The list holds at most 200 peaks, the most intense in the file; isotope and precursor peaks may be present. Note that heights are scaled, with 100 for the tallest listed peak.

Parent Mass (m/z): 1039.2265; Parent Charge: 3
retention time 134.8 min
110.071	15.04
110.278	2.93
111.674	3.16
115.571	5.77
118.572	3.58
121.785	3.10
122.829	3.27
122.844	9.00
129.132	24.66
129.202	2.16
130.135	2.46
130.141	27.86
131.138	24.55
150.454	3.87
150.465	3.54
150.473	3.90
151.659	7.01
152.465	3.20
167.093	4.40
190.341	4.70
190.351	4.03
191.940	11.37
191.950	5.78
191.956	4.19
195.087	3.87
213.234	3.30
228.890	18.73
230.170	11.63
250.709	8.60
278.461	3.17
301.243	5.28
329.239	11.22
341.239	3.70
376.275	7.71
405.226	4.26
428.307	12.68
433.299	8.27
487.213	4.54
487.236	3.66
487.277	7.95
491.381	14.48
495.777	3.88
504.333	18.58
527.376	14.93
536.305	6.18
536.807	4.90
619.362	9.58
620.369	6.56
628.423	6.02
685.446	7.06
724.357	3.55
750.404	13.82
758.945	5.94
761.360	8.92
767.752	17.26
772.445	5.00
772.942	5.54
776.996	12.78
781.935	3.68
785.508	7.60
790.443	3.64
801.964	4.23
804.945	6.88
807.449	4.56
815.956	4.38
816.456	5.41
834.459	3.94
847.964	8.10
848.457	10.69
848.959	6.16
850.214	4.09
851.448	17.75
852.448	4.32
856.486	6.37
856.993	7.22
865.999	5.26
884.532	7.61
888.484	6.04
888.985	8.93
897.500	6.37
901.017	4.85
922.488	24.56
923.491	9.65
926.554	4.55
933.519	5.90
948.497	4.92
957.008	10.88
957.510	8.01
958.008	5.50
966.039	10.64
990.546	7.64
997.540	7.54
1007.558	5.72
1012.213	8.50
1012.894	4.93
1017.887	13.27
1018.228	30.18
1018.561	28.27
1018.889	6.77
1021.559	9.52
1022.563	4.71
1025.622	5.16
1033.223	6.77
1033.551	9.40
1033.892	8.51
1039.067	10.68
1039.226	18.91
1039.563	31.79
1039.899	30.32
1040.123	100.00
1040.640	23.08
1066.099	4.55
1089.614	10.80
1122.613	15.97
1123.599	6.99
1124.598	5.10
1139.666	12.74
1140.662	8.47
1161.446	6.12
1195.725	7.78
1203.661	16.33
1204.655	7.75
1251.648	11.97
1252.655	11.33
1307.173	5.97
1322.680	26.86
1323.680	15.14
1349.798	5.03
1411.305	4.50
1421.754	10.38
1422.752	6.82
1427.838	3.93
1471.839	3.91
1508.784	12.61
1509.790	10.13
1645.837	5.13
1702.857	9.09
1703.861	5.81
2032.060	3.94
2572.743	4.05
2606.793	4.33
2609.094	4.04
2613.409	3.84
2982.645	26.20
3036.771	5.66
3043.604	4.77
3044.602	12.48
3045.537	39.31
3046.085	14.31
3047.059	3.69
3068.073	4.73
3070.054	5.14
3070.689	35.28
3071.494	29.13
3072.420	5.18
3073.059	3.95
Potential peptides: {"[+229.1629]-VVVTGM[+15.9949]GTVNPLGHSVAETVATMDAGK[+229.1629]": 0.99}
Molecular formula: C128[13C]8H229N33[15N]2O43S2
Calculated mass: 3114.6459 Da
Precursor error: +3.8 ppm
Matched intensity: 50%
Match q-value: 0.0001
Observed mass: 3114.658 Da
Labelled peaks:
y1: 376.275
y2: 433.299
y3: 504.333
y4: 619.362
y5: 750.404
y6: 851.448
y7: 922.488
y8: 1021.559
y9: 1122.613
y10: 1251.648
y11: 1322.680
y12: 1421.754
y13: 1508.784
y14: 1645.837
y15: 1702.857
y17++: 957.008
b1: 329.239
b2: 428.307
b3: 527.376
b4: 628.423
b5: 685.446
b8: 990.546
b9: 1089.614
b10: 1203.661
b15++: 847.964
b16++: 897.500
b18++: 997.540
y17-NH3++: 948.497
b8-CH4SO: 926.554
b9-CH4SO: 1025.622
b10-CH4SO: 1139.666
b12-CH4SO: 1349.798
b16-H2O++: 888.484
b16-NH3++: 888.985
a1: 301.243
prec-CH4SO+++: 1017.887
prec-H2O+++: 1033.223
prec+++: 1039.226
PLGH internal: 405.226
imm H: 110.071
cleaved tag: 230.170
tag reporter: 129.132
tag reporter: 130.135
tag reporter: 130.141
tag reporter: 131.138
y4 13C: 620.369
y6 13C: 852.448
y7 13C: 923.491
y17++ 13C: 957.510
y17++ 13C2: 958.008
prec-CH4SO+++ 13C: 1018.228
prec-CH4SO+++ 13C2: 1018.561
prec-CH4SO+++ 13C3: 1018.889
y8 13C: 1022.563
prec-H2O+++ 13C: 1033.551
prec-H2O+++ 13C2: 1033.892
prec+++ 13C: 1039.563
prec+++ 13C2: 1039.899
b10-CH4SO 13C: 1140.662
b10 13C: 1204.655
y10 13C: 1252.655
y11 13C: 1323.680
y12 13C: 1422.752
y13 13C: 1509.790
y15 13C: 1703.861

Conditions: The sample under study is from Lacticaseibacillus rhamnosus. Recorded for this sample: strain: BS-Pro-8 (KCTC 15876BP); material: bacterial vesicles (extracellular vesicles and cell-derived vesicles, pooled); method: TMT 6-plex, nano-LC C18, Orbitrap Exploris 480; tmt channels: extracellular vesicles and cell-derived vesicles. The peptides come from proteins digested with trypsin. Fragmented using HCD.